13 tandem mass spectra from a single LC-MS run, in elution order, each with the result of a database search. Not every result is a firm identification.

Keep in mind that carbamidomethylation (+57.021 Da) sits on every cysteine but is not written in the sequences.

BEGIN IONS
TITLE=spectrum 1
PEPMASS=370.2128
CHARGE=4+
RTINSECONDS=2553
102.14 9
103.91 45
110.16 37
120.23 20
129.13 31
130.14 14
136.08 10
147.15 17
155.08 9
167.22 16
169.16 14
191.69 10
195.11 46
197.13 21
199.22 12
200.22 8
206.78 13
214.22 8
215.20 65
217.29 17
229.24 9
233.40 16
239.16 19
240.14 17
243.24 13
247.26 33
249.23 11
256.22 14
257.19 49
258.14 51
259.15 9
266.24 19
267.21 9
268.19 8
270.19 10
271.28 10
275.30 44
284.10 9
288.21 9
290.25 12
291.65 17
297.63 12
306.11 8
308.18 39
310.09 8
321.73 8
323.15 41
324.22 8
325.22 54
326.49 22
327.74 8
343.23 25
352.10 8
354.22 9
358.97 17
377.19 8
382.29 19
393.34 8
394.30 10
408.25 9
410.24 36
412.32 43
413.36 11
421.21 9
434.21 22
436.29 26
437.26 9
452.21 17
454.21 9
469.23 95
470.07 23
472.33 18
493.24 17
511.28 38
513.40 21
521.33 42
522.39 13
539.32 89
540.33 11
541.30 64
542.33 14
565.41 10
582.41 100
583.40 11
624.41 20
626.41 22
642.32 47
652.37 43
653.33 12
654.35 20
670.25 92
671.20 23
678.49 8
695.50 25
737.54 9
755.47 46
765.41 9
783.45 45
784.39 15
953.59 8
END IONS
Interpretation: LEGRPVMIIGHQK 99%
PTMs: none; Chemical formula: C65H112N20O17S; Neutral mass: 1476.822 Da
What each peak is:
103.91 imm. M
110.16 imm. H
129.13 y1-H2O
147.15 y1
215.20 a2
243.24 b2
257.19 y2-H2O
275.30 y2
394.30 y3-H2O
412.32 y3
413.36 y3 M+1
469.23 y4
470.07 y4 M+1
582.41 y5
583.40 y5 M+1
652.37 b6
653.33 b6 M+1
695.50 y6
765.41 b7-H2O
783.45 b7
784.39 b7 M+1

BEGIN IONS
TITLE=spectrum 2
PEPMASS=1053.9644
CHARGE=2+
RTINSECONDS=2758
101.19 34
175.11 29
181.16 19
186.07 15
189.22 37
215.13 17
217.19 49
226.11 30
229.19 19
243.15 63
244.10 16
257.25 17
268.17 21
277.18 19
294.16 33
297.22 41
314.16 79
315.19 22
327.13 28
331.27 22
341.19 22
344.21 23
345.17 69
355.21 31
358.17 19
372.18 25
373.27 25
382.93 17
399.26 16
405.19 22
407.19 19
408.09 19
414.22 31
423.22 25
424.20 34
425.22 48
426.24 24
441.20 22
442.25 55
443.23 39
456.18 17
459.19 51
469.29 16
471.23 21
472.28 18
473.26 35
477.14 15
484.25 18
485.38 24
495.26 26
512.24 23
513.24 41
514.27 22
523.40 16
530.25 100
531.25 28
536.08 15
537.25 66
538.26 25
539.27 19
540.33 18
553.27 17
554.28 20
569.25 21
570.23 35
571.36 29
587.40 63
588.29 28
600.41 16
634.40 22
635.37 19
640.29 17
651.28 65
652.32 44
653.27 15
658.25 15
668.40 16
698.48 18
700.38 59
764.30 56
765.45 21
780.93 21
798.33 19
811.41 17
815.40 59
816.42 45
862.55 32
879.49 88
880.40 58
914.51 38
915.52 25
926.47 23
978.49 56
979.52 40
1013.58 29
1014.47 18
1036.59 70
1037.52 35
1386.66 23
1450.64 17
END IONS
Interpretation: SEQNAQGADEVVDLNNEM(+15.99)K 99%
PTMs: oxidation on M18; Chemical formula: C83H135N25O37S; Neutral mass: 2105.914 Da
What each peak is:
189.22 a2
217.19 b2
277.18 y2-NH3
294.16 y2
327.13 b3-H2O
345.17 b3
405.19 y3-H2O
423.22 y3
441.20 b4-H2O
442.25 b4-NH3
459.19 b4
512.24 b5-H2O
513.24 b5-NH3
530.25 b5
531.25 b5 M+1
537.25 y4
538.26 y4 M+1
640.29 b6-H2O
651.28 y5
658.25 b6
764.30 y6
765.45 y6 M+1
879.49 y7
880.40 y7 M+1
978.49 y8
979.52 y8 M+1

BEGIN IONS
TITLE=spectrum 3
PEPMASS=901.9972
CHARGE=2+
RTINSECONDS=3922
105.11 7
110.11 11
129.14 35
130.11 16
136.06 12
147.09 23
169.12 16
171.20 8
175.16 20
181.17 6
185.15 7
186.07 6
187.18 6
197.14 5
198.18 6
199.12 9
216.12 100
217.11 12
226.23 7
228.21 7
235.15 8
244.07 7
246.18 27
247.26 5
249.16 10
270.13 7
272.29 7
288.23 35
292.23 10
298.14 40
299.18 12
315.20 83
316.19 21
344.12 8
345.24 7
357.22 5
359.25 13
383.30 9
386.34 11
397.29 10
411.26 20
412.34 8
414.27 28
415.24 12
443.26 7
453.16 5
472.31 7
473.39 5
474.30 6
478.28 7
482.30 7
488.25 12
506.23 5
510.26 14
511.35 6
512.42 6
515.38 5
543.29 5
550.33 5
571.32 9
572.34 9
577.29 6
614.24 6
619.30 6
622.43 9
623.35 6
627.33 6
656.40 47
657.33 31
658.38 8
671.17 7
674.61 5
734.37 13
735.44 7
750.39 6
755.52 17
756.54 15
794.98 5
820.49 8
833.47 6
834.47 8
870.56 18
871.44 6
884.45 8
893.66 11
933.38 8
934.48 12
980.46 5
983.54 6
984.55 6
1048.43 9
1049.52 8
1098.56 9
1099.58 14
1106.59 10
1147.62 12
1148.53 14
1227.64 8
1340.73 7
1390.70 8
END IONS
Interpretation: SQVVYKDIDVPAEIVK 99%
PTMs: none; Chemical formula: C82H135N19O26; Source protein: Uncharacterized protein (SPN3US_0178, G5DES1); Neutral mass: 1801.980 Da
What each peak is:
129.14 y1-H2O
136.06 imm. Y
147.09 y1
198.18 b2-H2O
199.12 b2-NH3
216.12 b2
228.21 y2-H2O
246.18 y2
298.14 b3-NH3
315.20 b3
359.25 y3
386.34 a4
397.29 b4-NH3
414.27 b4
488.25 y4
577.29 b5
656.40 y6
755.52 y7
820.49 b7
870.56 y8
871.44 y8 M+1
933.38 b8
983.54 y9
1048.43 b9
1098.56 y10
1147.62 b10
1227.64 b11-NH3

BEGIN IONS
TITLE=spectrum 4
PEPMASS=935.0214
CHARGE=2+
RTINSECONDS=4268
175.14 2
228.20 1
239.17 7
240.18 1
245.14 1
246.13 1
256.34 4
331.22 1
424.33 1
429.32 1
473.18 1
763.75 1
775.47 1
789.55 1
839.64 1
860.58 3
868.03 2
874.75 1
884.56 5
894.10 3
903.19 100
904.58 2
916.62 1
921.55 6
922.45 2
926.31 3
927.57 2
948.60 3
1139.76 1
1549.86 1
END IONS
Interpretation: VRPGILAVDALNLM(+15.99)QSR 60%
Neutral mass: 1868.028 Da
What each peak is:
175.14 y1
239.17 b2-NH3
256.34 b2
860.58 y7-NH3
921.55 b9
922.45 b9 M+1
926.31 prec-H2O++
948.60 y8

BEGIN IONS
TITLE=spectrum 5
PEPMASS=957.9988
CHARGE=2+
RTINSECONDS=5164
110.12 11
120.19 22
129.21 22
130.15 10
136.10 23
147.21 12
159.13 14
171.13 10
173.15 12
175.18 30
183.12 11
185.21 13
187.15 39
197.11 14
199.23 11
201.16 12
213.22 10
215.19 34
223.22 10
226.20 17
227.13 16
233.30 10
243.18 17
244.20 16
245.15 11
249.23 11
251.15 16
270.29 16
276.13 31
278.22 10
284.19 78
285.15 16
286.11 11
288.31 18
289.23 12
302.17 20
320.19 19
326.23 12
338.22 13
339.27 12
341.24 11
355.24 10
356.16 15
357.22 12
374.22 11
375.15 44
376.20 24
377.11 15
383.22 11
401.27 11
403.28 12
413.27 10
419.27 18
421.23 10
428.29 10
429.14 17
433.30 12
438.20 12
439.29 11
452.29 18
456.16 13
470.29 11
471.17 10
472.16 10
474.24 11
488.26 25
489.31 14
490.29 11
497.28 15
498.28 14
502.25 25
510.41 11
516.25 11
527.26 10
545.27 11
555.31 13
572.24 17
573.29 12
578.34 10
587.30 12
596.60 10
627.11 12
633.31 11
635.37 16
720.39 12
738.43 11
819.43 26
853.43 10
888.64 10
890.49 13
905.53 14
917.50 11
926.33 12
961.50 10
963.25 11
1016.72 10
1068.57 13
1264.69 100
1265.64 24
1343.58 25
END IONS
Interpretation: TISYSVPVYNAFGLVER 99%
PTMs: none; Chemical formula: C89H135N21O26; Neutral mass: 1913.983 Da
What each peak is:
120.19 imm. F
136.10 imm. Y
175.18 y1
187.15 a2
197.11 b2-H2O
215.19 b2
284.19 b3-H2O
302.17 b3
403.28 y3
516.25 y4
555.31 y5-H2O
633.31 b6-H2O
720.39 y6
905.53 y8
1068.57 y9
1264.69 y11
1265.64 y11 M+1

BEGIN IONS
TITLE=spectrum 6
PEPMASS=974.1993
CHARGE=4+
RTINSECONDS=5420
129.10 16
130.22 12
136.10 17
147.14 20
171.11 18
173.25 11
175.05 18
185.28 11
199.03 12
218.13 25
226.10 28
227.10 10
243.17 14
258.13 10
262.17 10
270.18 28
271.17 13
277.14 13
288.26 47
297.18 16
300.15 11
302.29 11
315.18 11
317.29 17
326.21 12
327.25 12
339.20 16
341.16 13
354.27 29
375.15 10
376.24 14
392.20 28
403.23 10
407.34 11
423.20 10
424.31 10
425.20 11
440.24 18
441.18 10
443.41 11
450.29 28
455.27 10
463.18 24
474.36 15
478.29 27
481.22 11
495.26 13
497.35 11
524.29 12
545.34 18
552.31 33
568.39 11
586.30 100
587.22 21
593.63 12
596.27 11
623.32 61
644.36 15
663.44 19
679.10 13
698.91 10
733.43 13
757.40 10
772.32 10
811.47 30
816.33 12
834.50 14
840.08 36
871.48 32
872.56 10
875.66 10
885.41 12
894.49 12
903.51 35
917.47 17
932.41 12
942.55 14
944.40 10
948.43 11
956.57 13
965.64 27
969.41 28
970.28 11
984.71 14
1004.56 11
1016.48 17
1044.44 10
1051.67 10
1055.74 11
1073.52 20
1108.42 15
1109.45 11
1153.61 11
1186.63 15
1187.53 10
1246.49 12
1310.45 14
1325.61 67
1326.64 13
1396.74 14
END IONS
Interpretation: TGVGYPQLSAVIECADAAHGLGGM(+15.99)IVSDGGCTM(+15.99)PGDVAK 98%
PTMs: oxidation on M24 and oxidation on M33; Chemical formula: C162H261N45O58S4; Neutral mass: 3892.768 Da
What each peak is:
129.10 y1-H2O
136.10 imm. Y
147.14 y1
218.13 y2
258.13 b3
288.26 b6++
297.18 b4-H2O
300.15 y3-NH3
315.18 b4
317.29 y3
450.29 a5
478.29 b5
586.30 y6
587.22 y6 M+1
733.43 y7
834.50 y8
885.41 b9-H2O
903.51 b9 or y27+++
1073.52 b11
1108.42 y11
1109.45 y11 M+1
1186.63 b12 or b24++
1310.45 y13

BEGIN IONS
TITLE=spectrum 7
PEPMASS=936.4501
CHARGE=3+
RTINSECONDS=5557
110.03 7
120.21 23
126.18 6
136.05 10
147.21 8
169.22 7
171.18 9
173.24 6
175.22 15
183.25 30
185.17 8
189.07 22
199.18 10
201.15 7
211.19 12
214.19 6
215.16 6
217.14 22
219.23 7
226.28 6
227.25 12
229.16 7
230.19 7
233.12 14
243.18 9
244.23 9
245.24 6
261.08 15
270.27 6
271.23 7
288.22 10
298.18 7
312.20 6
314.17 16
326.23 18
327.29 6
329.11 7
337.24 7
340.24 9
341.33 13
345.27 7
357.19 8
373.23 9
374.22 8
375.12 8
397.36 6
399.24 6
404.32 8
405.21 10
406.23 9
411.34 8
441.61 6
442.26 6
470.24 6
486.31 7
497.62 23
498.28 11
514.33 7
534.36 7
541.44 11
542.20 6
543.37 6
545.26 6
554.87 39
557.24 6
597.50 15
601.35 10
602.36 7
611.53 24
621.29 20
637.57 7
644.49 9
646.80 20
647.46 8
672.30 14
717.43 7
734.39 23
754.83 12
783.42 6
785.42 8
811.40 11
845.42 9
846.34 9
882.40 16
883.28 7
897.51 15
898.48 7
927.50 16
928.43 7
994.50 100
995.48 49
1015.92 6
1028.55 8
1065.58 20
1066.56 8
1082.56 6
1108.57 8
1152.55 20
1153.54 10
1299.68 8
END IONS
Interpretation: SEPIDANYHAPEIAFSAPYLSEMVR 99%
PTMs: none; Chemical formula: C126H187N31O40S; Neutral mass: 2806.328 Da
What each peak is:
110.03 imm. H
120.21 imm. F
136.05 imm. Y
175.22 y1
189.07 a2
199.18 b2-H2O
217.14 b2
314.17 b3
399.24 a4
405.21 y3
534.36 y4
621.29 y5
717.43 y6-NH3
734.39 y6
754.83 b14++
897.51 y7
994.50 y8
995.48 y8 M+1
1028.55 b19-H2O++
1065.58 y9
1066.56 y9 M+1
1152.55 y10
1153.54 y10 M+1
1299.68 y11

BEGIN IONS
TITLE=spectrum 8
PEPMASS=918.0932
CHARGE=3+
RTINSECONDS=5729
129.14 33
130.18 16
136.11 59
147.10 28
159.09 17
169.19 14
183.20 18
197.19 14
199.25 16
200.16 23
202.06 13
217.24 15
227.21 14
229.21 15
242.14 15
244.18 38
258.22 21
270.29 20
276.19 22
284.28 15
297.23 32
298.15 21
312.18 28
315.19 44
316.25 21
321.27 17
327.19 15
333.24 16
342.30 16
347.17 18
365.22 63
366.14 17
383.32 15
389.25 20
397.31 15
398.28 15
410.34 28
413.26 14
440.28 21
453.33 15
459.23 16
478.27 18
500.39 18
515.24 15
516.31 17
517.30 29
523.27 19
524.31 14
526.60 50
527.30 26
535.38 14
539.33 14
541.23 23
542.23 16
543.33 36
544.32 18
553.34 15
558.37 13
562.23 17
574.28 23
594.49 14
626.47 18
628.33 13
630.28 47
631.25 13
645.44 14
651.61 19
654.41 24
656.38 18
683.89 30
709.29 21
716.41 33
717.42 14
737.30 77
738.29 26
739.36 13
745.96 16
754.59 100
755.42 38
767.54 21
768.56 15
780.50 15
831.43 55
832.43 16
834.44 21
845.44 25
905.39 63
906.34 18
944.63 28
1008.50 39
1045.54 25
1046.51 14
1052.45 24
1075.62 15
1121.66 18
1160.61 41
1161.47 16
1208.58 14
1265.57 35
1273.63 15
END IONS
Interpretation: DPVM(+15.99)DYPAM(+15.99)AQDLLDTLDAQQIEK 99%
PTMs: oxidation on M4 and oxidation on M9; Chemical formula: C117H186N28O44S2; Neutral mass: 2751.258 Da
What each peak is:
129.14 y1-H2O
136.11 imm. Y
147.10 y1
276.19 y2
312.18 b3
389.25 y3
459.23 b4
517.30 y4
523.27 y9++
574.28 b5
628.33 y5-NH3
645.44 y5
683.89 b12++
709.29 a6
716.41 y6
717.42 y6 M+1
737.30 b6
738.29 b6 M+1
831.43 y7
832.43 y7 M+1
834.44 b7
905.39 b8
906.34 b8 M+1
944.63 y8
1008.50 y18++
1045.54 y9
1046.51 y9 M+1
1052.45 b9
1160.61 y10
1161.47 y10 M+1
1273.63 y11

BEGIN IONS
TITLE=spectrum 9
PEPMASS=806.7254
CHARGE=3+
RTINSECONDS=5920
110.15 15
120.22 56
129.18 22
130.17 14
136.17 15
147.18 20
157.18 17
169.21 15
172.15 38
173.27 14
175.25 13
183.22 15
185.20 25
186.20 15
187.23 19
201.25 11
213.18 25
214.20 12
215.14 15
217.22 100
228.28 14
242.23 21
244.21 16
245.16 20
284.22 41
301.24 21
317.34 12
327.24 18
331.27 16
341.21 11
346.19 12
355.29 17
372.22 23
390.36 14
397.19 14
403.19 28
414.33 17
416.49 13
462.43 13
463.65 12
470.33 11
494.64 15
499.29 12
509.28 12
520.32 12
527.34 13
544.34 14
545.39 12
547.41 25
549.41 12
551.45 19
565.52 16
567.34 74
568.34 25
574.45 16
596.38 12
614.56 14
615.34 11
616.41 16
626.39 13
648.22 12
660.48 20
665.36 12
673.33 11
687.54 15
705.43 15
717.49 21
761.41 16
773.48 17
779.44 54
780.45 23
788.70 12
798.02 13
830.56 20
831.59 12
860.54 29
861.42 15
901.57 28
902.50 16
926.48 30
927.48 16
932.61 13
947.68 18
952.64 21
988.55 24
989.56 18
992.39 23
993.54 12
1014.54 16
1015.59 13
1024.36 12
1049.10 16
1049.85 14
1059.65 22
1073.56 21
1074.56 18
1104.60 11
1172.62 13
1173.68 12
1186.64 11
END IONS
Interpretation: MIPDNSLSM(+15.99)VQLFFPDPWHK 98%
PTMs: oxidation on M9; Chemical formula: C112H164N26O30S2; Neutral mass: 2417.154 Da
What each peak is:
110.15 imm. H
120.22 imm. F
129.18 y1-H2O
147.18 y1
217.22 a2
245.16 b2
284.22 y2
470.33 y3
567.34 y4
568.34 y4 M+1
665.36 y5-NH3
673.33 b12++
761.41 y6-H2O
779.44 y6
780.45 y6 M+1
926.48 y7
927.48 y7 M+1
1073.56 y8
1074.56 y8 M+1
1104.60 b10
1186.64 y9

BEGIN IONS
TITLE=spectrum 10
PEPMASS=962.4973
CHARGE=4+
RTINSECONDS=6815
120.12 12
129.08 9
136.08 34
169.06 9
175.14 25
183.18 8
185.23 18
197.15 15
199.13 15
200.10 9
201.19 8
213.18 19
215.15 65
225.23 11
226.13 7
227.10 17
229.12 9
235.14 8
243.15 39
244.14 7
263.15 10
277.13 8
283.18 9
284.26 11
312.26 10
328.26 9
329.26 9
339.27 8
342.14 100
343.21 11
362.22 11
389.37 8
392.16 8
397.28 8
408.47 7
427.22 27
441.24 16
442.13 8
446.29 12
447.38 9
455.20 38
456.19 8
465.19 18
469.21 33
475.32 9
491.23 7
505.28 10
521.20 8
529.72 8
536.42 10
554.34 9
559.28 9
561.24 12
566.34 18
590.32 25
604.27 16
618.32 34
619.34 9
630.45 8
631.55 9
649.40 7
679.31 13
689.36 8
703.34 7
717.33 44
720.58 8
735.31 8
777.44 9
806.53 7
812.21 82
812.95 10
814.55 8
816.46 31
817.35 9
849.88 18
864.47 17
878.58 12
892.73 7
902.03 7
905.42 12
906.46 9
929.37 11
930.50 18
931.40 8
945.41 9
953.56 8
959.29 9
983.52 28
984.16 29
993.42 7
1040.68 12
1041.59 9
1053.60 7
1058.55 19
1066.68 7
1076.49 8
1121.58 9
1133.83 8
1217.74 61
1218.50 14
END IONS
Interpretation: ELPEDIYVVIEIPANADPIKYEVDKESGALFVDR 99%
PTMs: none; Chemical formula: C175H272N40O57; Neutral mass: 3845.960 Da
What each peak is:
120.12 imm. F
136.08 imm. Y
175.14 y1
215.15 a2
243.15 b2
312.26 a3
441.24 a4
469.21 b4
536.42 y4
649.40 y5
679.31 b6-H2O
703.34 y6-NH3
777.44 y7
812.21 y22+++
814.55 y14++
864.47 y8
878.58 y15++
983.52 y17++
993.42 y9
1058.55 b9
1076.49 y19++
1121.58 y10
1133.83 y20++
1217.74 y22++

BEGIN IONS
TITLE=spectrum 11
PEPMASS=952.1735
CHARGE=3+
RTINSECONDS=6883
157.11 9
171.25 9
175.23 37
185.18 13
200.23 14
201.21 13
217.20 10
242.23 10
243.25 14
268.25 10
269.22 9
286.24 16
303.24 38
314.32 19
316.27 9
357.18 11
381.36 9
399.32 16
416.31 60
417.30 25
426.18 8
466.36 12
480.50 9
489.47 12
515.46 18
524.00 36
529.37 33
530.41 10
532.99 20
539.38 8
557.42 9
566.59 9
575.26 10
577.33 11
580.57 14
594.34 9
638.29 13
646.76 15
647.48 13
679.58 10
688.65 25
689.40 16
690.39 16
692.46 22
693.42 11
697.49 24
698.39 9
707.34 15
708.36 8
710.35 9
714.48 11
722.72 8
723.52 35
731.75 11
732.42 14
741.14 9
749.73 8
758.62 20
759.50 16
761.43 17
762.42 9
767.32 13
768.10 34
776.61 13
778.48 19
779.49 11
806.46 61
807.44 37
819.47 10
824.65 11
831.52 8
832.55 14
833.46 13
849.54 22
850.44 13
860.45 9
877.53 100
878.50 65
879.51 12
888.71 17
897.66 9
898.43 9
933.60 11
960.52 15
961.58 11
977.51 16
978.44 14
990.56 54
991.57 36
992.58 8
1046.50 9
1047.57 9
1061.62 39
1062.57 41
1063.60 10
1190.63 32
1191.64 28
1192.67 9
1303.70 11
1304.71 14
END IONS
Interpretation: QSLHQLAAQSLDTSALEALANYIIQR 99%
PTMs: none; Chemical formula: C124H204N36O41; Neutral mass: 2853.499 Da
What each peak is:
157.11 y1-H2O
175.23 y1
303.24 y2
416.31 y3
466.36 b4
489.47 b9++
529.37 y4
530.41 y4 M+1
532.99 b10++
577.33 b5-NH3
594.34 b5
690.39 b6-NH3
692.46 y5
693.42 y5 M+1
697.49 b13++
707.34 b6
708.36 b6 M+1
741.14 b14++
761.43 b7-NH3
762.42 b7-NH3 M+1
776.61 b15++
778.48 b7
779.49 b7 M+1
806.46 y6
807.44 y6 M+1
831.52 b8-H2O
849.54 b8
850.44 b8 M+1
860.45 y7-NH3
877.53 y7
878.50 y7 M+1
897.66 b17++
960.52 b9-NH3
961.58 b9-NH3 M+1
977.51 b9
990.56 y8
991.57 y8 M+1
1061.62 y9
1190.63 y10
1191.64 y10 M+1
1303.70 y11

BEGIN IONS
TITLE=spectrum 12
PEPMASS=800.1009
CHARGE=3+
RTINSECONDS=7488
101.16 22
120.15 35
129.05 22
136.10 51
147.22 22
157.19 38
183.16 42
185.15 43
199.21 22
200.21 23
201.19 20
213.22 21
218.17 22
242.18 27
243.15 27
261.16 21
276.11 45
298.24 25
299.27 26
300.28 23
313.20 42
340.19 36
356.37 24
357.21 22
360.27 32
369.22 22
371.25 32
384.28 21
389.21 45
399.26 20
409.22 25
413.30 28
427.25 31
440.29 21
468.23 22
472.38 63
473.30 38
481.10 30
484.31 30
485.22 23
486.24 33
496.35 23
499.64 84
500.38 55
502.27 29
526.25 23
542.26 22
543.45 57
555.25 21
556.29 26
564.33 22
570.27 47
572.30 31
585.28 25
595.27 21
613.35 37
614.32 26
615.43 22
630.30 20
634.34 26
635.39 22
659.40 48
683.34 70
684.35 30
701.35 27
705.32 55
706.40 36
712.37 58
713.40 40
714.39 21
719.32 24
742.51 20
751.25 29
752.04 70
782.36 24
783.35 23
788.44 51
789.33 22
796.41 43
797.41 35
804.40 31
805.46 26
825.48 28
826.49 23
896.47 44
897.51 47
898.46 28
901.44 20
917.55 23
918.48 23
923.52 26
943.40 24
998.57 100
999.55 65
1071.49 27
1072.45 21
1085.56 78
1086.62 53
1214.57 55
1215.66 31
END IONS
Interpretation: IAQADALLM(+15.99)QLESPLESVLAAAK 99%
PTMs: oxidation on M9; Chemical formula: C105H180N26O35S; Neutral mass: 2397.281 Da
What each peak is:
129.05 y1-H2O
147.22 y1
185.15 b2
218.17 y2
313.20 b3
360.27 y4
384.28 b4
473.30 y5
542.26 a6
543.45 y11++
570.27 b6
572.30 y6
659.40 y7
683.34 b7
684.35 b7 M+1
701.35 b13++
788.44 y8
789.33 y8 M+1
796.41 b8
901.44 y9
943.40 b9
998.57 y10
999.55 y10 M+1
1071.49 b10
1072.45 b10 M+1
1085.56 y11
1086.62 y11 M+1
1214.57 y12
1215.66 y12 M+1

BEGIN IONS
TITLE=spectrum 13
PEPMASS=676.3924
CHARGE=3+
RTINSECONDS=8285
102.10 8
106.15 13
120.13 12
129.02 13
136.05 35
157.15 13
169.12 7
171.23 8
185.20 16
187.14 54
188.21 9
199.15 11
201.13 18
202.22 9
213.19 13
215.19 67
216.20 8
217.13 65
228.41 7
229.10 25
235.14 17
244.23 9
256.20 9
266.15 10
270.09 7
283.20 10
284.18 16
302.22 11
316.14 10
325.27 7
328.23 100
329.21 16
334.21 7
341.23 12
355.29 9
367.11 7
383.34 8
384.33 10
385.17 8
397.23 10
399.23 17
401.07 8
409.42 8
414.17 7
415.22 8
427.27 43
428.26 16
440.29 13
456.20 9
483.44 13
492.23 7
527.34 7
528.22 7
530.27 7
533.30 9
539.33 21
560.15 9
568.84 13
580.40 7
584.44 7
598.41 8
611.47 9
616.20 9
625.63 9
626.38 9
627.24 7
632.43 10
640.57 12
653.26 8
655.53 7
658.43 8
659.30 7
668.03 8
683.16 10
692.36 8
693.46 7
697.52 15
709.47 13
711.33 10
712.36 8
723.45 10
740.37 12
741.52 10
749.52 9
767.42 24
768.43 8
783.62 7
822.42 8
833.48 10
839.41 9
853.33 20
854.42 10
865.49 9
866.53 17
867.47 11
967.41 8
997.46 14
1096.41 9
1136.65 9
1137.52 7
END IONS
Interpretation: TLLVPSVGVVSNILSTIVES 90%
PTMs: none; Chemical formula: C91H159N21O30; Source protein: Uncharacterized protein (SPN3US_0033, G5DEC6); Neutral mass: 2026.155 Da
What each peak is:
106.15 y1
187.14 a2
215.19 b2
217.13 y2-H2O
235.14 y2
316.14 y3-H2O
328.23 b3
334.21 y3
427.27 b4
428.26 b4 M+1
483.44 b10++
530.27 y5-H2O
611.47 b6
640.57 b13++
692.36 b7-H2O
740.37 b15++
767.42 b8
768.43 b8 M+1
866.53 b9
867.47 b9 M+1

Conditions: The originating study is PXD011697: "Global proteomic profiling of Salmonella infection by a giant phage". The sample derives from Salmonella phage SPN3US. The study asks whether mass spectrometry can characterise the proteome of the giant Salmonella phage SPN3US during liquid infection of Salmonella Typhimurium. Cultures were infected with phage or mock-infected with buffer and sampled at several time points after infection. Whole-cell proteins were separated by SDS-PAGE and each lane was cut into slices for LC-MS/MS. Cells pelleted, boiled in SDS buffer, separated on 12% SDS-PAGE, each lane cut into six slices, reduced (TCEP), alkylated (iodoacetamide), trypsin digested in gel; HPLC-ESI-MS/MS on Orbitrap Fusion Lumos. Sample conditions: material: cells; medium: M9CA medium with glucose. For digestion, trypsin was used. The experiment used Orbitrap Fusion Lumos as its mass spectrometer. Fragment tolerance: 0.5 m/z.